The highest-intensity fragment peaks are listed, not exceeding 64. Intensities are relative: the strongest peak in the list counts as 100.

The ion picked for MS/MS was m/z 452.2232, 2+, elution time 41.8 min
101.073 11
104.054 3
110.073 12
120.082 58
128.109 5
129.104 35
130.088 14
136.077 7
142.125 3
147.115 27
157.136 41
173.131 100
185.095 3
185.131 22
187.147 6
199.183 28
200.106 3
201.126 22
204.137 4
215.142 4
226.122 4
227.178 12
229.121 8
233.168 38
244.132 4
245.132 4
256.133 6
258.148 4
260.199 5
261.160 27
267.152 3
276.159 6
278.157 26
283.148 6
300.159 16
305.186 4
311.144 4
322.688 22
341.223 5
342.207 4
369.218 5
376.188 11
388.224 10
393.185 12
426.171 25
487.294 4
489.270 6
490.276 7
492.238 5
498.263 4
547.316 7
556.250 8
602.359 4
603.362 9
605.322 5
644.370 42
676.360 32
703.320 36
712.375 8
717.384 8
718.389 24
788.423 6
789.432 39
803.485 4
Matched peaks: 147.115 is y1, 278.157 is y2, 393.185 is y3, 556.250 is y4, 703.320 is y5, 201.126 is b2, 129.104 is y1-H2O, 130.088 is y1-NH3, 173.131 is a2, 426.171 is internal FYD, 104.054 is M immonium, 120.082 is F immonium, 136.077 is Y immonium
ID: TVFYDMK
P(correct): 99%
Chemical formula: C42H62N8O12S
Calculated monoisotopic mass: 902.4208 Da
Explained intensity: 40%
Likely co-fragmented peptide: IADLLDNK, charge 2, m/z 451.26; its peaks: 185.131 is b2, 261.160 is y2, 300.159 is b3, 376.188 is y3, 489.270 is y4, 602.359 is y5, 717.384 is y6, 788.423 is y7

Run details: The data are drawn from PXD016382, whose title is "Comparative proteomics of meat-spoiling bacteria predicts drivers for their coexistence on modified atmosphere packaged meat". Conditions of this sample: material: bacterial cells; medium: meat simulation medium; time: exponential growth phase. Enzymatic digestion was performed using trypsin. Instrument and fragmentation method: Q Exactive HF-X, HCD.